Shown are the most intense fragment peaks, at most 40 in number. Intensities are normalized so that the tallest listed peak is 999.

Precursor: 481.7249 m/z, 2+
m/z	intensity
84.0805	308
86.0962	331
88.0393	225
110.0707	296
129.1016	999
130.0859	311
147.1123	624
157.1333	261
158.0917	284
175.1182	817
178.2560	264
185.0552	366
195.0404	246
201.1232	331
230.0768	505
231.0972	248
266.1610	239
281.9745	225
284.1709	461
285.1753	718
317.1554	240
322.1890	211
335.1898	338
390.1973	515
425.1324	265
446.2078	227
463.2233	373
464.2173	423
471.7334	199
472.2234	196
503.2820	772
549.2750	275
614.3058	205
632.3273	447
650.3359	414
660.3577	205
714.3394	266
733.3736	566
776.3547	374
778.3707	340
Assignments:
y1+ +K: 147.1123
y3+ +NE: 390.1973
y4+ +I: 503.2820
y5+ +E: 632.3273
y6+ +T: 733.3736
b2+ +DN: 230.0768
y1-H2O+: 129.1016
y1-NH3+: 130.0859
y5-H2O+: 614.3058
a1+: 88.0393
imm. K-NH3: 84.0805
imm. L/I: 86.0962
Ranking:
1. DNTEINEK [almost certain, 98%]
Formula: C38H63N11O18
Precursor mass error: -0.0 ppm
Intensity explained: 39%
Bond coverage: 5 of 7
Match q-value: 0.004
Measured neutral mass: 961.435 Da
Order taken from the database: D1-N2, N6-E7

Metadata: Yeast (Saccharomyces cerevisiae) strains expressing HA-tagged Tom40 or a Tom40-18 variant were compared with a pdr5-deletion strain carrying the empty p426-ADH vector, four replicates each. The design likely probes proteins associated with the mitochondrial outer membrane translocase Tom40. Sample conditions: organism: Saccharomyces cerevisiae. Digestion of the proteins employed trypsin. Precursors were fragmented using HCD.